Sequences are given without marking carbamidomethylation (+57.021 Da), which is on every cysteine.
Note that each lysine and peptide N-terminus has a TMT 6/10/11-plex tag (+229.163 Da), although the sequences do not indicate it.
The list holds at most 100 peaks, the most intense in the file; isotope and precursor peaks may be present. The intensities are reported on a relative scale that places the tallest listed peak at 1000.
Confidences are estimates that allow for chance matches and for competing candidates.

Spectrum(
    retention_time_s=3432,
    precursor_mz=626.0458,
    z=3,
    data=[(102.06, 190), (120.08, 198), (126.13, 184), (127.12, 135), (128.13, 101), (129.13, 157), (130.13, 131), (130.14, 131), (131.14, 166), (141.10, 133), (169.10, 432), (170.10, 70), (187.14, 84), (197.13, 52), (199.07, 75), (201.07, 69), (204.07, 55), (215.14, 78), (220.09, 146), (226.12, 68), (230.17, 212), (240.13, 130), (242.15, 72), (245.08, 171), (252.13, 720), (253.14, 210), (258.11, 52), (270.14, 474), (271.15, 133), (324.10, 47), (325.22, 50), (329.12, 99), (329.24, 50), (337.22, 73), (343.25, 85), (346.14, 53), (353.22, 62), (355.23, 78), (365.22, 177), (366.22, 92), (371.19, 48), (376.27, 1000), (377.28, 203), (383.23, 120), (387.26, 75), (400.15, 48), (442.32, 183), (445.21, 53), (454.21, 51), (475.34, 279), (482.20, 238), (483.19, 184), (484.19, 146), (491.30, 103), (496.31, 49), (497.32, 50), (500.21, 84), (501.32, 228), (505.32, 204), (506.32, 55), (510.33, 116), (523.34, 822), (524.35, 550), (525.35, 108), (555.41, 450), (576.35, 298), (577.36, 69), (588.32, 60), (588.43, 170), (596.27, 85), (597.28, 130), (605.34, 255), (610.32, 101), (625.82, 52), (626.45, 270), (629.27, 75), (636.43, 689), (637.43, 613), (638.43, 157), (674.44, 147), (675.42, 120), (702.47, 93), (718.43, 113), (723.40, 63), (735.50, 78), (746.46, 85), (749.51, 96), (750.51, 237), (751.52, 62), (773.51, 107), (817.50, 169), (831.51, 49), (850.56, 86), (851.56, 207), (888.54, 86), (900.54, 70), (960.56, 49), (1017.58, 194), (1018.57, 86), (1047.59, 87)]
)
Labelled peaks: [(376.27, "y1 +K"), (505.32, "y2 +E"), (576.35, "y3 +A"), (675.42, "y4 +V"), (746.46, "y5 +A"), (343.25, "b1 +I"), (674.44, "b4 +AFL"), (773.51, "b5 +V"), (888.54, "b6 +D"), (1017.58, "b7 +E"), (365.22, "y5-NH3++"), (723.40, "y11-NH3++"), (242.15, "internal AVA"), (355.23, "internal LAVA"), (371.19, "internal AVAE"), (102.06, "Imm-E"), (120.08, "Imm-F"), (230.17, "tag ion"), (126.13, "reporter"), (127.12, "reporter"), (128.13, "reporter"), (129.13, "reporter"), (130.13, "reporter"), (130.14, "reporter"), (131.14, "reporter"), (377.28, "y1 isotope"), (506.32, "y2 isotope"), (577.36, "y3 isotope"), (1018.57, "b7 isotope")]
Top candidate: IAFLVDELAVAEK
Confidence: confident
PTMs: only the fixed ones; Formula: C82[13C]8H148N16[15N]2O24; Calculated mass: 1875.1123 Da; Error: +1.7 ppm; Intensity explained: 29%; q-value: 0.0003; Protein's organism: Oceanidesulfovibrio marinus; Order not fixed by the main ion series: A2-L4

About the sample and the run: Species sampled: Oceanidesulfovibrio marinus. Proteins were proteolysed with trypsin. Fragmentation by HCD; spectra measured on Q Exactive Plus.